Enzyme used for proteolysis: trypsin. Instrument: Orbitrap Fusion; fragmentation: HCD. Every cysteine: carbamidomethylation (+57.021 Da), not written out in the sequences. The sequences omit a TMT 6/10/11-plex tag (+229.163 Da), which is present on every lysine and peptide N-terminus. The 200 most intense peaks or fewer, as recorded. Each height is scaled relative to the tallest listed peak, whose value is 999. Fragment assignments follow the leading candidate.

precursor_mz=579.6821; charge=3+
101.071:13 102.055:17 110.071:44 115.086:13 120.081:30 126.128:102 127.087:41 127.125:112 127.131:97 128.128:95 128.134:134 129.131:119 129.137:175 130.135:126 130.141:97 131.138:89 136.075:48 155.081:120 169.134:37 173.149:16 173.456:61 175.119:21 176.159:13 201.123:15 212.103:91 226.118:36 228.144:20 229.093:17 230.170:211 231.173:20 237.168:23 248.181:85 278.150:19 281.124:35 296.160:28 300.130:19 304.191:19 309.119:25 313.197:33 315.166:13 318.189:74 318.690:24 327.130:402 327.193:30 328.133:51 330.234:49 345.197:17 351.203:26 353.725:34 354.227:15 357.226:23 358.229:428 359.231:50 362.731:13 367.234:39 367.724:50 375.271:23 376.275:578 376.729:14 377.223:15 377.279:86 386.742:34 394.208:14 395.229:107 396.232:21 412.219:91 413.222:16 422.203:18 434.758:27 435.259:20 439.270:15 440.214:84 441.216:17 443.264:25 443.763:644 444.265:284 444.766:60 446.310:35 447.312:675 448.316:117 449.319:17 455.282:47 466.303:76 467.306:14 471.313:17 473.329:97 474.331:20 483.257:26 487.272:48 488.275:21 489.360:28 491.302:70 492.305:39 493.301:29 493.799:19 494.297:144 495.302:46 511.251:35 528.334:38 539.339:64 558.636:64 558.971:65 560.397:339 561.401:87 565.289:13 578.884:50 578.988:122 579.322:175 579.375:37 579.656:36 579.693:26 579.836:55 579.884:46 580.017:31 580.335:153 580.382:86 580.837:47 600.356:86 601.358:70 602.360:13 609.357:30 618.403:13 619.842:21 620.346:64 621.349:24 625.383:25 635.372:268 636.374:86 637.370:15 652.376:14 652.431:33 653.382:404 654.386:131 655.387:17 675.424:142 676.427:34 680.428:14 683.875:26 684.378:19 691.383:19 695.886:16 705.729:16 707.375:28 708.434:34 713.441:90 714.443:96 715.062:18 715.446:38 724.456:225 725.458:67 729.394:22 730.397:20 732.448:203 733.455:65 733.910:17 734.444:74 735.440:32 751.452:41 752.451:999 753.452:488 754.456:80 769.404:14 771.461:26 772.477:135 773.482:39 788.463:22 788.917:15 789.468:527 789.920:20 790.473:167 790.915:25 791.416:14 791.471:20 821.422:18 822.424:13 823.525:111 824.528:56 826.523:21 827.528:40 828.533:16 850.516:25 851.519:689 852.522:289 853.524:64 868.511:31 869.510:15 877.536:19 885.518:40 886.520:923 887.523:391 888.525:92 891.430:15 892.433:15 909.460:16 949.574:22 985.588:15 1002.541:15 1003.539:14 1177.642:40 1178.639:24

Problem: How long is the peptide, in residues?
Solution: 13 residues.

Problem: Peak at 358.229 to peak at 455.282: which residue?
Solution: The difference is 97.053, which corresponds to proline (P), residue mass 97.053.

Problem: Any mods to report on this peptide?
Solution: None to report.

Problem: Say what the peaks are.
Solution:
376.275 → y1
447.312 → y2
560.397 → y3
675.424 → y4
732.448 → y5
789.468 → y6
886.520 → y7
443.763 → y7 2+
985.588 → y8
493.301 → y8 2+
358.229 → b1
455.282 → b2
653.382 → b4
752.451 → b5
851.519 → b6
1177.642 → b10
771.461 → y6-H2O
868.511 → y7-H2O
434.758 → y7-H2O 2+
635.372 → b4-H2O
734.444 → b5-H2O
330.234 → a1
625.383 → a4
724.456 → a5
823.525 → a6
127.087 → internal PG-CO
155.081 → internal PG
201.123 → internal TV
212.103 → internal PGG
278.150 → internal PPT-H2O
296.160 → internal PPT
327.130 → internal PGGD
395.229 → internal PPTV
440.214 → internal PGGDL
494.297 → internal PPTVV
511.251 → internal PGGDLA
101.071 → imm. Q
230.170 → intact tag
126.128 → reporter ion
127.125 → reporter ion
127.131 → reporter ion
128.128 → reporter ion
128.134 → reporter ion
129.131 → reporter ion
129.137 → reporter ion
130.135 → reporter ion
130.141 → reporter ion
131.138 → reporter ion
231.173 → intact tag 13C
328.133 → internal PGGD 13C
359.231 → b1 13C
377.279 → y1 13C
396.232 → internal PPTV 13C
435.259 → y7-H2O 2+ 13C
441.216 → internal PGGDL 13C
444.265 → y7 2+ 13C
444.766 → y7 2+ 13C2
448.316 → y2 13C
449.319 → y2 13C2
493.799 → y8 2+ 13C
495.302 → internal PPTVV 13C
561.401 → y3 13C
636.374 → b4-H2O 13C
654.386 → b4 13C
655.387 → b4 13C2
676.427 → y4 13C
725.458 → a5 13C
733.455 → y5 13C
753.452 → b5 13C
754.456 → b5 13C2
790.473 → y6 13C
791.471 → y6 13C2
824.528 → a6 13C
852.522 → b6 13C
853.524 → b6 13C2
869.510 → y7-H2O 13C
887.523 → y7 13C
888.525 → y7 13C2
1178.639 → b10 13C

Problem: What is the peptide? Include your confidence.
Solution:
- QPPTVVPGGDLAK, 99%

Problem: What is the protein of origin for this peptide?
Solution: Tubulin alpha-1A chain (TUBA1A, Q71U36), residues 358 to 370; the same sequence is also encoded elsewhere (other genes: 6).